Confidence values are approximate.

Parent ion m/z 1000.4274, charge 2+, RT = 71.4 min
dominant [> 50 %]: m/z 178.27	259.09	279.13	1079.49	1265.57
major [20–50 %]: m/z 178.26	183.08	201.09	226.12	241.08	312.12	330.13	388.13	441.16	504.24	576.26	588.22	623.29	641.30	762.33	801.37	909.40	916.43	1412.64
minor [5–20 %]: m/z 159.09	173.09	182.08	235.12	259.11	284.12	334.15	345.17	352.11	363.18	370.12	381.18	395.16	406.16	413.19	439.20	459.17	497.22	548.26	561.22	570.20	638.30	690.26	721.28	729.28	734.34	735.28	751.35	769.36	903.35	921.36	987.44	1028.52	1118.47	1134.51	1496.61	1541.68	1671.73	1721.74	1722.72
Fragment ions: 182.08 -> y1 +Y | 279.13 -> y2 +P | 504.24 -> y4 +PQ | 641.30 -> y5 +H | 769.36 -> y6 +Q | 916.43 -> y7 +F | 1079.49 -> y8 +Y | 1265.57 -> y9 +W | 1412.64 -> y10 +F | 1541.68 -> y11 +E | 201.09 -> b2 +EA | 330.13 -> b3 +E | 459.17 -> b4 +E | 588.22 -> b5 +E | 735.28 -> b6 +F | 921.36 -> b7 +W | 1496.61 -> b11 | 762.33 -> y11-H2O++ | 183.08 -> b2-H2O | 312.12 -> b3-H2O | 441.16 -> b4-H2O | 570.20 -> b5-H2O | 903.35 -> b7-H2O | 173.09 -> a2 | 226.12 -> internal PQ | 235.12 -> internal HP | 241.08 -> internal EE-H2O | 259.09 -> internal EE | 334.15 -> internal FW | 363.18 -> internal QHP | 370.12 -> internal EEE-H2O | 388.13 -> internal EEE | 406.16 -> internal EEF | 413.19 -> internal FQH | 439.20 -> internal YFQ | 497.22 -> internal FWY | 576.26 -> internal YFQH | 159.09 -> W immonium
Likeliest peptide: EAEEEFWYFQHPQPY (99%)
Chemical formula: C96H118N20O28 | Monoisotopic mass: 1998.8424 Da | Precursor mass error: -1.1 ppm | Explained intensity: 72% | Backbone bonds with an ion: 12 of 14 | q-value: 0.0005 | Observed mass: 1998.840 Da

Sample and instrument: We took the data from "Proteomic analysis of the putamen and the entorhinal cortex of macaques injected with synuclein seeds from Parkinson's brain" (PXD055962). Recorded for this sample: organism: Papio (baboon). Digested with trypsin. The fragmentation method was HCD, and the measurements were made on Orbitrap Fusion Lumos.